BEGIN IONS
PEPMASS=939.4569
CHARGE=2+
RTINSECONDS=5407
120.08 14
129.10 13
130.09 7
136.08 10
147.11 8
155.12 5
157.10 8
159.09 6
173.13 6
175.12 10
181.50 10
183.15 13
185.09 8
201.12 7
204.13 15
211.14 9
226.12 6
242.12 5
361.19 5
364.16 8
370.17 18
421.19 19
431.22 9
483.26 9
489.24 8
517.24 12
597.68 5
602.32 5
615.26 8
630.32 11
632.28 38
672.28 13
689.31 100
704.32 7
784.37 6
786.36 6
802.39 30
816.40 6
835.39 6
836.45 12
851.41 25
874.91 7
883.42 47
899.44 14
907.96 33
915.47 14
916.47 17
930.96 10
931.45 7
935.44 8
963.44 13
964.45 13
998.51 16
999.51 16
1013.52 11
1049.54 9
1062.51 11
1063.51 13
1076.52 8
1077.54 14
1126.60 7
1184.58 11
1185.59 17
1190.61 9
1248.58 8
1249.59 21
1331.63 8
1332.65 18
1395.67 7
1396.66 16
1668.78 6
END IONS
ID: IPSGQFWM(+15.99)LLGPNGC(+57.02)GK
Reliability: 99%
PTMs: oxidation on M8 and carbamidomethylation on C15
Molecular formula: C84H128N22O23S2
Theoretical neutral mass: 1876.8964 Da
Mass error: +1.5 ppm
Explained intensity: 58%
Backbone bonds with an ion: 12 of 16
Protein match: ABC transporter I member 10 (KIW84_052005, A0A9D4WQY7)
Position in protein: 75-91
Protein's organism: Pisum sativum
Observed mass: 1876.899 Da
Residues the ladder does not order: I1-P2, S3-Q5, P12-N13
Assigned peaks: y7 at 689.31; y6 at 632.28; y8 at 802.39; y4 at 421.19; internal PSGQ at 370.17; y9+i at 916.47; y10-CH4SO+i at 999.51; y10-CH4SO at 998.51; y2 at 204.13; y9 at 915.47; b8-CH4SO at 899.44; imm F at 120.08; b8+i at 964.45; y10+i at 1063.51; y1-H2O at 129.10; y7-NH3 at 672.28; a2 at 183.15; b8 at 963.44; internal PSGQF at 517.24; b6 at 630.32; y10 at 1062.51; p-NH3^2 at 930.96; b2 at 211.14; b5 at 483.26; internal PS at 185.09; y3 at 364.16; y1 at 147.11; y6-NH3 at 615.26; a8 at 935.44; y11 at 1248.58; internal PS-CO at 157.10; b9 at 1076.52; y1-NH3 at 130.09; y12 at 1395.67; b7 at 816.40; imm W at 159.09

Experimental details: The origin of the sample is Lathyrus oleraceus. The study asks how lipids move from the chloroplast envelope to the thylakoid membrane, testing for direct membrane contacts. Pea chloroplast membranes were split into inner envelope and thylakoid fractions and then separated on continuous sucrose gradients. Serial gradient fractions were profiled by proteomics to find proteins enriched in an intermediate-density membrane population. Pea chloroplasts were lysed, and membranes were separated on discontinuous then continuous sucrose gradients. Fractions were TCA-precipitated, gel-loaded and digested in-gel with trypsin. Peptides were run by nano-LC-MS/MS on a CSH C18 column with an Orbitrap Eclipse and searched with Mascot. Conditions of this sample: material: chloroplast membrane fraction; extract: sucrose gradient membrane fraction, in-gel tryptic digest. The sample was digested using trypsin. MS/MS acquired on Orbitrap Eclipse.